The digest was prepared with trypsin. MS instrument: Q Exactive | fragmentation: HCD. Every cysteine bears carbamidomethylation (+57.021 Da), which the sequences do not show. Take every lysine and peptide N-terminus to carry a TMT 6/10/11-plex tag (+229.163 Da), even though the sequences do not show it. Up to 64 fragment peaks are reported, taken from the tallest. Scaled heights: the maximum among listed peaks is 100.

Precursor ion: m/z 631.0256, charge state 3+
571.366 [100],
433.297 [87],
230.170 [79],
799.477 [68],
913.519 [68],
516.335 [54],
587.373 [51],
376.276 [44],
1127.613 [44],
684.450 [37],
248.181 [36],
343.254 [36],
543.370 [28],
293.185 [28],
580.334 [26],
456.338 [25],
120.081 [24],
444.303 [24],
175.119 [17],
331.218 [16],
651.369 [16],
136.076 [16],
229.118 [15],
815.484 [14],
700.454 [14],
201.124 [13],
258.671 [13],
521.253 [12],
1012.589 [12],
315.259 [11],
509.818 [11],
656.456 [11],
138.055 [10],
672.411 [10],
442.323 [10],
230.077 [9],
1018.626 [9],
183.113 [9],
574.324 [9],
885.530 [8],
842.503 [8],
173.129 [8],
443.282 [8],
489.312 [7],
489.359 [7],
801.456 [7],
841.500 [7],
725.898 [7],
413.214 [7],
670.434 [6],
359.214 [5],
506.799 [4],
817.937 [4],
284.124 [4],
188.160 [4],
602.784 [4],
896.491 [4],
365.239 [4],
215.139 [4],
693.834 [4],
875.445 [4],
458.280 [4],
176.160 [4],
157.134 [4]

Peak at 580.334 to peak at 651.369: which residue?
Spacing 71.035 -> alanine (A), residue mass 71.037.

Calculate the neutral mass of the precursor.
First m/z − 1.00728, then × 3: 1890.055 Da.

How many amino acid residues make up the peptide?
The peptide has 13 residues.

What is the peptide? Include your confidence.
1. ILDIDNVDLAM(ox)GK [high, 99%]

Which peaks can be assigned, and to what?
ion	m/z
y1 +K	376.276
y2 +G	433.297
y3 +M(ox)	580.334
y4 +A	651.369
b1 +I	343.254
b2 +L	456.338
b3 +D	571.366
b4 +I	684.450
b5 +D	799.477
b6 +N	913.519
b7 +V	1012.589
b8 +D	1127.613
y3-CH4SO	516.335
y4-CH4SO	587.373
y5-CH4SO	700.454
y6-CH4SO	815.484
b6-NH3	896.491
a1	315.259
a3	543.370
a4	656.456
a6	885.530
int(LD-CO)	201.124
int(LD)	229.118
int(DN)	230.077
whole tag	230.170

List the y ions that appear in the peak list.
y1, y2, y3 and y4.

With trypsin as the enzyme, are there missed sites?
No missed cleavages.